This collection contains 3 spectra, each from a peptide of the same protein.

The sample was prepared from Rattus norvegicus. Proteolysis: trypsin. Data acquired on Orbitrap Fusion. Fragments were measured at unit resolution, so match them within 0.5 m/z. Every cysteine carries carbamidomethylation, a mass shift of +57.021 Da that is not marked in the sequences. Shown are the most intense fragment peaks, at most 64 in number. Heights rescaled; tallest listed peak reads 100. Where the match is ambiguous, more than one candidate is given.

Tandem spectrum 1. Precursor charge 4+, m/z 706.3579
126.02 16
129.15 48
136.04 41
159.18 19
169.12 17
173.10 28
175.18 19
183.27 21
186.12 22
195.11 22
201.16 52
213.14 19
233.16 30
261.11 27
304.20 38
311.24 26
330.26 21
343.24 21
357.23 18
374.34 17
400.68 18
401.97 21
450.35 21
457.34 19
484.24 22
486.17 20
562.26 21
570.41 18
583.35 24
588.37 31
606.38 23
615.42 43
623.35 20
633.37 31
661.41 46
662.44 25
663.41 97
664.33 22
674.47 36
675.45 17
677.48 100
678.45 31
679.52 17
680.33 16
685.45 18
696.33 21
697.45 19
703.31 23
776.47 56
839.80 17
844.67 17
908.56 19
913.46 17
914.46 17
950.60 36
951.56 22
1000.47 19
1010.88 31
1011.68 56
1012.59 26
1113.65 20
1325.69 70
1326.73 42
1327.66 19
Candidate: GPRPPTVPPPMQELPDLSHLTEEER
Probability: 99%
Fragment matches: 175.18 y1, 304.20 y2, 311.24 b3, 401.97 b8^2+, 450.35 b9^2+, 457.34 y7^2+, 562.26 y4, 588.37 b6-18, 606.38 b6, 663.41 y5, 664.33 y5 iso1, 674.47 y17^3+, 776.47 y6, 913.46 y7, 1000.47 y8, 1010.88 y17^2+, 1113.65 y9, 1325.69 y11, 1326.73 y11 iso1

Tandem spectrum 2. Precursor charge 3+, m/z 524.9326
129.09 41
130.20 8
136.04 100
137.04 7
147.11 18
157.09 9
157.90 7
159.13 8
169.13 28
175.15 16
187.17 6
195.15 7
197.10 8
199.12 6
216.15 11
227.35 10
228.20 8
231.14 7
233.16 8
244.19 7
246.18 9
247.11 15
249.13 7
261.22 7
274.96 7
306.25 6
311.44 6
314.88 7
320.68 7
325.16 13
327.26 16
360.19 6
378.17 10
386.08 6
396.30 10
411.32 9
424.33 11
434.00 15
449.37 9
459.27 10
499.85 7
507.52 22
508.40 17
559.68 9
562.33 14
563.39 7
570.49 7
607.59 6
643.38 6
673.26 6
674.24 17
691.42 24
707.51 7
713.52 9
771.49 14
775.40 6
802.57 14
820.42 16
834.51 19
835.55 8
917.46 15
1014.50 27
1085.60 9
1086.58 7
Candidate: YPVKAPPEEQQMR
Probability: 99%
Fragment matches: 136.04 imm. Y, 157.09 y1-18, 175.15 y1, 233.16 a2, 261.22 b2, 306.25 y2, 360.19 b3, 459.27 y7^2+, 562.33 y4, 563.39 y4 iso1, 570.49 b10^2+, 607.59 y10^2+, 673.26 y5-18, 674.24 y5-17, 691.42 y5, 820.42 y6, 917.46 y7, 1014.50 y8, 1085.60 y9, 1086.58 y9 iso1

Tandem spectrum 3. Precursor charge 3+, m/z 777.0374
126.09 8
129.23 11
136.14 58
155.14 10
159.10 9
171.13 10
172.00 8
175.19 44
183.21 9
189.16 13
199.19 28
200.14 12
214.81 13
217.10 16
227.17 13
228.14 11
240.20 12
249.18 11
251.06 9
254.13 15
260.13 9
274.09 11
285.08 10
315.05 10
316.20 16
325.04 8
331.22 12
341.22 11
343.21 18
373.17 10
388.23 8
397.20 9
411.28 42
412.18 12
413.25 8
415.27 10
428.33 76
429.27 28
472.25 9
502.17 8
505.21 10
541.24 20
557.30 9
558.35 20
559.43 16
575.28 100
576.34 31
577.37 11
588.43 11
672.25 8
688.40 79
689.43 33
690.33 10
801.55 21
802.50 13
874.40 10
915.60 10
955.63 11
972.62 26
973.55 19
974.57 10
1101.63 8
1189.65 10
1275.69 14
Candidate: ESTDGSINSYSSEGNLIFPGVR
Probability: 99%
Fragment matches: 136.14 imm. Y, 175.19 y1, 189.16 a2, 199.19 b2-18, 214.81 y4^2+, 217.10 b2, 274.09 y2, 331.22 y3, 411.28 y4-17, 412.18 y4-17 iso1, 415.27 b4-18, 428.33 y4, 429.27 y4 iso1, 472.25 b5-18, 558.35 y5-17, 575.28 y5, 576.34 y5 iso1, 672.25 b7-18, 688.40 y6, 689.43 y6 iso1, 801.55 y7, 802.50 y7 iso1, 874.40 b9-17, 915.60 y8, 972.62 y9, 973.55 y9 iso1, 1101.63 y10, 1275.69 y12

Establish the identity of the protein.
Regulating synaptic membrane exocytosis protein 1 (Rims1, Q9JIR4).